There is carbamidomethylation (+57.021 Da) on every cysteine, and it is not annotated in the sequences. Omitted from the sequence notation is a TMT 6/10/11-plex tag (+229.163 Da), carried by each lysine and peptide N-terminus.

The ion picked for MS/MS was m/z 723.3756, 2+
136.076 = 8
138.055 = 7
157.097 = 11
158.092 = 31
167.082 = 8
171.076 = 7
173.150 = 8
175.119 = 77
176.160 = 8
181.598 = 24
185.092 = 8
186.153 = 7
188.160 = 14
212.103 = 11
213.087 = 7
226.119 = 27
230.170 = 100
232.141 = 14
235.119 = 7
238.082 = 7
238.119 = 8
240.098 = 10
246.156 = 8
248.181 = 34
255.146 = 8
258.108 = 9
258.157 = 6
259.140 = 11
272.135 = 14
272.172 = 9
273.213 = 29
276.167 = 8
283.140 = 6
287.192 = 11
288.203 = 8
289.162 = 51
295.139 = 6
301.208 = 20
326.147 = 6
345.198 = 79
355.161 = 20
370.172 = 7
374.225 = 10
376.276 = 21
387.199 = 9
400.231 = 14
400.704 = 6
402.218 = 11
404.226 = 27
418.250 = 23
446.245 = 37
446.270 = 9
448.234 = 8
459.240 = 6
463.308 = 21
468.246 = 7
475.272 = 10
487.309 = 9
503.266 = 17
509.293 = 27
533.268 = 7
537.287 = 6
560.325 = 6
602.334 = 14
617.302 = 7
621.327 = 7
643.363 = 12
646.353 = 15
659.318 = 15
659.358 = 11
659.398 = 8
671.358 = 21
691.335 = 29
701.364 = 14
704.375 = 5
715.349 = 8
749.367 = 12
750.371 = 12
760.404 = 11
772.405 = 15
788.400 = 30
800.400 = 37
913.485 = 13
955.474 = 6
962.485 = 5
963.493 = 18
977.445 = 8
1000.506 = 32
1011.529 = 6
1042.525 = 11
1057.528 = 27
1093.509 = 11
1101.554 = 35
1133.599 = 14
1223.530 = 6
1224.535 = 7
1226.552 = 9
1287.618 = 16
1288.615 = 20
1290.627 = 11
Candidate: DTPQELEQTR [0.99]
Mods: only the fixed ones
Formula: C57[13C]4H101N16[15N]O23
Error: +0.4 ppm
Bonds covered: 8 of 9
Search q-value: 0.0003
From protein: Cullin 2 (Cul2, D4A0H4)
Residues the ladder does not order: P3-Q4
Ion assignments: 175.119: y1 | 276.167: y2 | 404.226: y3 | 533.268: y4 | 646.353: y5 | 1000.506: y8 | 1101.554: y9 | 345.198: b1 | 446.245: b2 | 671.358: b4 | 800.400: b5 | 913.485: b6 | 1042.525: b7 | 158.092: y1-NH3 | 258.157: y2-H2O | 259.140: y2-NH3 | 387.199: y3-NH3 | 418.250: a2 | 643.363: a4 | 772.405: a5 | 355.161: internal-PQE | 468.246: internal-PQEL | 230.170: intact tag

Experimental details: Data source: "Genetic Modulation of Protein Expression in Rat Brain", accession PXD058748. The sample analysed here came from Rattus norvegicus. Sample details: material: whole brain. Digestion of the proteins employed trypsin. Mass spectrometer Orbitrap Fusion, fragmentation HCD.